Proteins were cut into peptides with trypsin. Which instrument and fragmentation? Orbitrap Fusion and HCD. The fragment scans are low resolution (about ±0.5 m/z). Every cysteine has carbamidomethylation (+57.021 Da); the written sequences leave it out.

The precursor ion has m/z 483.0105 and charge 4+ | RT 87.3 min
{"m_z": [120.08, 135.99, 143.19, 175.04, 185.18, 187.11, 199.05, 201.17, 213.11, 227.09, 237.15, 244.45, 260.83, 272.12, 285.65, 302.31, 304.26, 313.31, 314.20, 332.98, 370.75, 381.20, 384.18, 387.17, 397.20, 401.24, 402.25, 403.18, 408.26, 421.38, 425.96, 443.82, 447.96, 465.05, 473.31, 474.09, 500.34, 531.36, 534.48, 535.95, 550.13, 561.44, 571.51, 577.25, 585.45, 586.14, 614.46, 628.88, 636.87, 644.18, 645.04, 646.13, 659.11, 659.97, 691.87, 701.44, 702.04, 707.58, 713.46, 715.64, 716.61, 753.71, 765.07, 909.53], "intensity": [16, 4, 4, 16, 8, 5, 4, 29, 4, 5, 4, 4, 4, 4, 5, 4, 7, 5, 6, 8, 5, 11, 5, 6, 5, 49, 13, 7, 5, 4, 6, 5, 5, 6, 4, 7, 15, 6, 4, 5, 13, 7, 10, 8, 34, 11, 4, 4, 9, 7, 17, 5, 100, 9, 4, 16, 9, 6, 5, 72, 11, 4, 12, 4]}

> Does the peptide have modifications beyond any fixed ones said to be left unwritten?
No, none.

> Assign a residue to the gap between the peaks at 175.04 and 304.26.
The gap comes to 129.22. The residue that fits is glutamate (E), residue mass 129.04.

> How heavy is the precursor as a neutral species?
By the relation M = (m/z − 1.00728) × 4, M is 1928.013 Da.

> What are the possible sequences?
1) RDDEVDRLVAFLVPER [high]

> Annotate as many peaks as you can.
659.11,b11 2+
715.64,b12 2+
401.24,y3
585.45,b10 2+
201.17,y3 2+
120.08,imm(F)
175.04,y1
500.34,y4
402.25,y3 iso1
550.13,b9 2+
765.07,b13 2+
304.26,y2
707.58,y12 2+
387.17,b3
272.12,b2

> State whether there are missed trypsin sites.
2 missed, following R1 and R7.

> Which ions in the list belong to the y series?
y1, y2, y3, y4 and y12.

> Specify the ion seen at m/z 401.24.
The ion at m/z 401.24 is y3, corresponding to the last 3 residues (PER), charge 1+.